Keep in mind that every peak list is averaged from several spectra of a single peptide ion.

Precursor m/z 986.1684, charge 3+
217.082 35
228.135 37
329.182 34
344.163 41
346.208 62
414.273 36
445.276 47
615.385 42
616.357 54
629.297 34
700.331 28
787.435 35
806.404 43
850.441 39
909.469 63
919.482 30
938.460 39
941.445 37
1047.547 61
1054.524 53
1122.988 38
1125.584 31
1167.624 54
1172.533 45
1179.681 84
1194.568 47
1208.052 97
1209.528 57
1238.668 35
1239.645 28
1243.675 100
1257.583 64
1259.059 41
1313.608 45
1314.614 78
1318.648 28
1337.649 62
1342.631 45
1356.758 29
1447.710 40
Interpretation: GQMSAAGF(deam)TLAGADHAIIPVM(ox)LGDAVVAQK (uncertain)
Fragment matches:
  329.18 y3-17
  344.16 int PVM(ox)
  346.21 y3
  445.28 y4
  615.39 y6
  629.30 int PVM(ox)LGD
  787.44 y8
  1047.55 y10
  1179.68 y12-64
  1243.68 y12
  1356.76 y13

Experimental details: The material is from Escherichia coli. MS/MS fragmentation: HCD.